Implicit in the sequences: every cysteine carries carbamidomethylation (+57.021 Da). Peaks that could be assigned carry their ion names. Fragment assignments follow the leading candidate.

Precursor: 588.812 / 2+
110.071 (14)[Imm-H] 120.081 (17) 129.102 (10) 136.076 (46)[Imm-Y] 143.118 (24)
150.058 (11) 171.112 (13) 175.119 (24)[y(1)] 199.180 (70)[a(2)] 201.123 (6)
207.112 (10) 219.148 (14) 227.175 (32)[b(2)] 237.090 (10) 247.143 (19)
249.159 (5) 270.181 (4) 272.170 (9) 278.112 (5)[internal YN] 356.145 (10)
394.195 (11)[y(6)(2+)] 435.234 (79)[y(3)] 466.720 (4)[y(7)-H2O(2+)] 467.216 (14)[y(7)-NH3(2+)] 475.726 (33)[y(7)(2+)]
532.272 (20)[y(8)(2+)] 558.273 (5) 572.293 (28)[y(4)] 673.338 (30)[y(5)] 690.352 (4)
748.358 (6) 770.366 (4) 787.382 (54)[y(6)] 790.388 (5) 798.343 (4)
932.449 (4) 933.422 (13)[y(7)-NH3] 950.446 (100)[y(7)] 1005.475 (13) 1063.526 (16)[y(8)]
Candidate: LLYNTHPYR
Posterior probability: 99%
Modifications: none
Chemical formula: C55H81N15O14
Calculated monoisotopic mass: 1175.6087 Da
Bond coverage: 7 of 8
Protein: GPI-anchor transamidase component PIGT (PIGT, Q969N2)
Stretches of unproven order: P7-Y8

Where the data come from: The material is from Homo sapiens. Frag. method: HCD.